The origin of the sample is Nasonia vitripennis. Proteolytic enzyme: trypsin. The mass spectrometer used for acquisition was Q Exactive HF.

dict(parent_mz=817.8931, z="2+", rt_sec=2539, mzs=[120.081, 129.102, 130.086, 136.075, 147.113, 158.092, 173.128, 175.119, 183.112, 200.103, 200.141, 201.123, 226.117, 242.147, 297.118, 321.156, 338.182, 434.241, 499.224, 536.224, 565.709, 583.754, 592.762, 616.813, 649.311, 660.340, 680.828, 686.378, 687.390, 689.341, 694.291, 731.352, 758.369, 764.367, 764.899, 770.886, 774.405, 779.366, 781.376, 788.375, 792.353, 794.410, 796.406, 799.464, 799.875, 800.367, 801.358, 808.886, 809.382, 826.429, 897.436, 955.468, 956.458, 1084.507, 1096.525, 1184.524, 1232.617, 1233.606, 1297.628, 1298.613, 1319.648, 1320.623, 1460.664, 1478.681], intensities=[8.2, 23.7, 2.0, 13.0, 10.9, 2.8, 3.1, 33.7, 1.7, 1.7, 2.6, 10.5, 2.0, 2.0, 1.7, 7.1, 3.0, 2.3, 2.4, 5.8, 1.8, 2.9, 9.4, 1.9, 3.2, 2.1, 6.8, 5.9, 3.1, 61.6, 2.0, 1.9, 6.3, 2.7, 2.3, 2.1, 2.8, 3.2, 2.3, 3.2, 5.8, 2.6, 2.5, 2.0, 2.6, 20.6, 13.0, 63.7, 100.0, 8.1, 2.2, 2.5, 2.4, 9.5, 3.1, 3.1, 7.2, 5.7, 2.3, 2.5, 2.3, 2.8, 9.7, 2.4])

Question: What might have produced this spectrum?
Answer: QEHREEMMLLYR
Certainty: 0.99

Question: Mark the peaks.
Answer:
ion	m/z
y1	175.119
y2	338.182
y6	826.429
y7	955.468
y8	1084.507
y10(2+)	689.341
b8(2+)	536.224
b9	1184.524
b9(2+)	592.762
b10	1297.628
b10(2+)	649.311
b11	1460.664
y1-NH3	158.092
y2-NH3	321.156
y3-NH3	434.241
y10-NH3(2+)	680.828
b9-H2O(2+)	583.754
prec-H2O(2+)	808.886
prec-NH3(2+)	809.382
immonium Y	136.075

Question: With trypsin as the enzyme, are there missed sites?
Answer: Count: 1. Location: after R4.